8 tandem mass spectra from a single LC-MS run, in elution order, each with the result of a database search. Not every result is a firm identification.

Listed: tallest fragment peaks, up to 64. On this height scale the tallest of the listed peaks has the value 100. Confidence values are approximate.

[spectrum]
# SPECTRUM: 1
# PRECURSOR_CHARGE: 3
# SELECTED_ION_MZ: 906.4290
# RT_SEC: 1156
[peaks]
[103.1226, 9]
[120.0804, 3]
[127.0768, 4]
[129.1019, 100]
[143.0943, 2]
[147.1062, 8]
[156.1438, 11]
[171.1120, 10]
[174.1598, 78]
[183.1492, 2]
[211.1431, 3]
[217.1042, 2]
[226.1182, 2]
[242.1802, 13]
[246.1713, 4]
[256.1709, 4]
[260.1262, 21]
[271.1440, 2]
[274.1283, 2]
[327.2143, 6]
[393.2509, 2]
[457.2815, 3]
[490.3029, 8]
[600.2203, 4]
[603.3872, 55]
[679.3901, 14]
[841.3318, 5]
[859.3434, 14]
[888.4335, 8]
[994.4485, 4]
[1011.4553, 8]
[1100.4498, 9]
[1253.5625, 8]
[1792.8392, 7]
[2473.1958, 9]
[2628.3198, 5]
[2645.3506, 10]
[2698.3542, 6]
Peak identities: -
Assignment: unassigned

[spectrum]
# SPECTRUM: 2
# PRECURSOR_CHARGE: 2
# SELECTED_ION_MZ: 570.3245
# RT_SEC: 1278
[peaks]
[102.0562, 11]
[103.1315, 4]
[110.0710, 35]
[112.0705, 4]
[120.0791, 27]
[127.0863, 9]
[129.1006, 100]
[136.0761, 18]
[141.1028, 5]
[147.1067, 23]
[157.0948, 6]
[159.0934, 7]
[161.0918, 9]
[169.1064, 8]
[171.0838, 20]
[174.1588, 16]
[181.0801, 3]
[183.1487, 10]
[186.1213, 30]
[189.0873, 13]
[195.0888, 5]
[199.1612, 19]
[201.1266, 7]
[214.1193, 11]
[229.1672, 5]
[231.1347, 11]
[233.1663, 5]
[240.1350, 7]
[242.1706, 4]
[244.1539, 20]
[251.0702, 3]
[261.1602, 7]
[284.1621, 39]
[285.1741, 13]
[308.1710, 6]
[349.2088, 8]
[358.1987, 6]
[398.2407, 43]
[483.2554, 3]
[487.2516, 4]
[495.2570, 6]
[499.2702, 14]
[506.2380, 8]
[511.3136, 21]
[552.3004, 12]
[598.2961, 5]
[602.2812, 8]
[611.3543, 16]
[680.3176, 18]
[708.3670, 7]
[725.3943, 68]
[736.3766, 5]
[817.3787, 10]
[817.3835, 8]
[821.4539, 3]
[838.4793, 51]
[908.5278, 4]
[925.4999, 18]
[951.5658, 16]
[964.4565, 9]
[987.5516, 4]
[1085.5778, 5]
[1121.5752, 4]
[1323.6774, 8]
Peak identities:
y4: 398.2407
y6: 611.3543
y7: 725.3943
y8: 838.4793
y9: 951.5658
b2: 189.0873
y5-NH3: 495.2570
y7-NH3: 708.3670
b3-H2O: 284.1621
b8-H2O: 821.4539
a2: 161.0918
Assignment: STLLNVNPGPK
Probability: 95%
Chemical formula: C50H86N14O16 | Precursor error: -0.2 ppm | Explained intensity: 30% | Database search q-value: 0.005

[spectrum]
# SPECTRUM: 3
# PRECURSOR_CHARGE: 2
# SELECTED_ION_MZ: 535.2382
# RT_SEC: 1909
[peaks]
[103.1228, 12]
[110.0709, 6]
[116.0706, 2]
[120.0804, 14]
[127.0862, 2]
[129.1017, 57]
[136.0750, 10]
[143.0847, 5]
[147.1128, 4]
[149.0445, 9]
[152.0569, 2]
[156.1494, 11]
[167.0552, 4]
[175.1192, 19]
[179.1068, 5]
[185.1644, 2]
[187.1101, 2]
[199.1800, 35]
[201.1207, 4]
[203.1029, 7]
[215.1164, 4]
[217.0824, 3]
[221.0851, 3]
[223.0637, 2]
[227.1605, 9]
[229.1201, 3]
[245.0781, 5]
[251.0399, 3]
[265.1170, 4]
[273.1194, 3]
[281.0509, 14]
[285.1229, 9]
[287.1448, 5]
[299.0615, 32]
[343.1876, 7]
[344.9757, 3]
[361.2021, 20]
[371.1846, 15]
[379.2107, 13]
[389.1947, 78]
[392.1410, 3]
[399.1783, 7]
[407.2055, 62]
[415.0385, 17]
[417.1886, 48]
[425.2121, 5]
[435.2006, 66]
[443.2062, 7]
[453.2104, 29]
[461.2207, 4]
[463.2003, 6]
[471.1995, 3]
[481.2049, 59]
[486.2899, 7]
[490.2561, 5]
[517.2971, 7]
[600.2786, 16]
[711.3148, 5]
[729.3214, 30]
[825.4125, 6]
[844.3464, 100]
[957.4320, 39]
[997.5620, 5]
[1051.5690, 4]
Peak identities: -
Assignment: none found

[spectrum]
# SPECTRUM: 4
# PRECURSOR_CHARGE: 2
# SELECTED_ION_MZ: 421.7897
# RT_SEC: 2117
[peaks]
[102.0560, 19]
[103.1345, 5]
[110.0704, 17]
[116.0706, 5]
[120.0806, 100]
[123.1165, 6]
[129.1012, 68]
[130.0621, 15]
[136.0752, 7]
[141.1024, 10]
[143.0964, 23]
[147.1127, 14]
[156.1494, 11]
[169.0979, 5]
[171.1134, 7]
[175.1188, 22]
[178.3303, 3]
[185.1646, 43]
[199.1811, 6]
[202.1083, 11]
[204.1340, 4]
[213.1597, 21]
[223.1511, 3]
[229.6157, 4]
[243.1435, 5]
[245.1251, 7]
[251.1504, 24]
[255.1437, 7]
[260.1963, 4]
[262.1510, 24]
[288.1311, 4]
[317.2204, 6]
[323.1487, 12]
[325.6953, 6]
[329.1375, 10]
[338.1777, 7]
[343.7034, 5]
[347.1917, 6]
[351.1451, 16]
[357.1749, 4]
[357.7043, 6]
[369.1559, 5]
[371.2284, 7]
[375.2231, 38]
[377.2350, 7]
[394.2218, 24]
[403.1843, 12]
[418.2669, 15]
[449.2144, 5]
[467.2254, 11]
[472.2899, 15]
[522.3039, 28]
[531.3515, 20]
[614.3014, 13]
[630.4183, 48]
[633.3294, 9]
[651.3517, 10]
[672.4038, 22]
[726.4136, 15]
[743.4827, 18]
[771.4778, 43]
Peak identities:
y1: 147.1127
y2: 260.1963
y3: 317.2204
y4: 418.2669
y5: 531.3515
y6: 630.4183
b2: 213.1597
y1-H2O: 129.1012
a2: 185.1646
Assignment: VLVLTGIK
Probability: 95%
Chemical formula: C40H75N9O10 | Precursor error: +1.4 ppm | Explained intensity: 25% | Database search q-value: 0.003

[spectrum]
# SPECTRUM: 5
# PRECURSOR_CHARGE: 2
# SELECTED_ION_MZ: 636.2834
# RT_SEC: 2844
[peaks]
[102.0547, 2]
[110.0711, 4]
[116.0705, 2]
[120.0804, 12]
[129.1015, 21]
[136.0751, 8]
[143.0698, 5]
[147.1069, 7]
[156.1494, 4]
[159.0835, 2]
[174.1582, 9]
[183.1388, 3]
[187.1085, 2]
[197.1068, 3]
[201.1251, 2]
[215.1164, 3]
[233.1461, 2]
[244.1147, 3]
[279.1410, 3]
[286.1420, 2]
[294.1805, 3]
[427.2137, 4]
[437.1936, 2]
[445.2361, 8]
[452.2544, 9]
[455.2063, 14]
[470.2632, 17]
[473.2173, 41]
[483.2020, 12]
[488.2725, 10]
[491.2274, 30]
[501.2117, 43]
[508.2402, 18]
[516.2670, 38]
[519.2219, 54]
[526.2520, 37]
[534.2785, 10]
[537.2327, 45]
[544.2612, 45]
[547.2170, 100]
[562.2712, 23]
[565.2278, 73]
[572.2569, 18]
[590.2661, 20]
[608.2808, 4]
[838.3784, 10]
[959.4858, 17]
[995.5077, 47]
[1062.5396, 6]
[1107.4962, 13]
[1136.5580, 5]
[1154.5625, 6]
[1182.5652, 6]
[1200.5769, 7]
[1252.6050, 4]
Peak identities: -
Assignment: no peptide assigned

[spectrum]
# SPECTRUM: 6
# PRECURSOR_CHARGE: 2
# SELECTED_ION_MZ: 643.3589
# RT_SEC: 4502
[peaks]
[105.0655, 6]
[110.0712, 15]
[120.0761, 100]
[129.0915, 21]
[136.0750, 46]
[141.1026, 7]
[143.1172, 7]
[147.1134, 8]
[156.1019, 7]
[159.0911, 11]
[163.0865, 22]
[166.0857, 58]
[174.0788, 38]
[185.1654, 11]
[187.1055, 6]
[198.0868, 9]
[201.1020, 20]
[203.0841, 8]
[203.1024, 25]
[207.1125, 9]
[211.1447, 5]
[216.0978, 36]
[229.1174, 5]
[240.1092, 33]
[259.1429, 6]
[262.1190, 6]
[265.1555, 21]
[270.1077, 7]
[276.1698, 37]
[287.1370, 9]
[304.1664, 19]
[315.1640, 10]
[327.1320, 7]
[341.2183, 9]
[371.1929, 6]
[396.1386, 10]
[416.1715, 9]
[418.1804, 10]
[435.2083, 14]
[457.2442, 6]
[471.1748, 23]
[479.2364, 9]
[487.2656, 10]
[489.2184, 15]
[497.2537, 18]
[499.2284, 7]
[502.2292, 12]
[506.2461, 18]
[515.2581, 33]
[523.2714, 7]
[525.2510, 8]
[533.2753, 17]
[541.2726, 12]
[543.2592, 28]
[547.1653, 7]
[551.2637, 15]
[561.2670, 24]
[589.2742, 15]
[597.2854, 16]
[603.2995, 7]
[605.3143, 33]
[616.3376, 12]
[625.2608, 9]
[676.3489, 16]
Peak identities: -
Assignment: unidentified

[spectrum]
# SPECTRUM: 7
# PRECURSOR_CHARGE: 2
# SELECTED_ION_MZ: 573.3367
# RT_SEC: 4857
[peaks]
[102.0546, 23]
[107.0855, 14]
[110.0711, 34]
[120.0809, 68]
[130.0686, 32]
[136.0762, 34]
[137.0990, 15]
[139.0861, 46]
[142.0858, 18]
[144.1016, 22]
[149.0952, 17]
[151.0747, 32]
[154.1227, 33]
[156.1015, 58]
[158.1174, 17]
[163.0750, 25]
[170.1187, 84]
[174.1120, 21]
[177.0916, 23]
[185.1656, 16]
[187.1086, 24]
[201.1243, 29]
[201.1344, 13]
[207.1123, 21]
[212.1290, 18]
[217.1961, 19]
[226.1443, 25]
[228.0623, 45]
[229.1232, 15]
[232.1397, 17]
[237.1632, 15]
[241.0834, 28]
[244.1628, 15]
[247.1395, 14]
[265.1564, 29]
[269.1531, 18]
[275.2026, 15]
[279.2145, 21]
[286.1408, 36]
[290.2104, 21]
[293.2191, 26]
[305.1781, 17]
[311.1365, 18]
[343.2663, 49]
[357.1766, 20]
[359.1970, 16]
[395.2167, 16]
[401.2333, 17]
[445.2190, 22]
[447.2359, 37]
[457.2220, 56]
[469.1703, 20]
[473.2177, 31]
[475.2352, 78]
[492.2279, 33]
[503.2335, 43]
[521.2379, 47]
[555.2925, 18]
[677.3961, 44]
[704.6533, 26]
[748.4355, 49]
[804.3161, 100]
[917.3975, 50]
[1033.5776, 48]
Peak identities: -
Assignment: unassigned

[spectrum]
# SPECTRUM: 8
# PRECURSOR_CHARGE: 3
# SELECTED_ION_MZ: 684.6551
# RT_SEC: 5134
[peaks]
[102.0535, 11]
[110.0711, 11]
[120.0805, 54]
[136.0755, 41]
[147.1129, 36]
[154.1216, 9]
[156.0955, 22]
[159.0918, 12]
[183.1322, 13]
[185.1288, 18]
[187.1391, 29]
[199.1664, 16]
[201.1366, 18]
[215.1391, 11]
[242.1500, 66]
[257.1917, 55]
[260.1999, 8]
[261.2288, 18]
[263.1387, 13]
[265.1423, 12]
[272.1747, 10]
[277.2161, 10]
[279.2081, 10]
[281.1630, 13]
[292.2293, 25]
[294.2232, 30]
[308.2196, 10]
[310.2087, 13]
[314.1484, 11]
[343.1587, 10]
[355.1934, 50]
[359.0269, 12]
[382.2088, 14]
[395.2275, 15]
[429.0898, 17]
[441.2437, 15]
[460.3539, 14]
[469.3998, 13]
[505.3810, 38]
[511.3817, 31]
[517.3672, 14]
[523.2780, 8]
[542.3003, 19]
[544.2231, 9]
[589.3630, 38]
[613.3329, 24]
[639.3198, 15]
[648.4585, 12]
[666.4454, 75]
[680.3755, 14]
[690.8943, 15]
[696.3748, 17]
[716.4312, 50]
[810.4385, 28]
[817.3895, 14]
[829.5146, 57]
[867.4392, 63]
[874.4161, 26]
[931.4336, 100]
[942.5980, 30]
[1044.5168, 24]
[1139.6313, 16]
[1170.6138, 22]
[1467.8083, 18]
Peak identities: -
Assignment: no reliable match

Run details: Digestion enzyme: trypsin.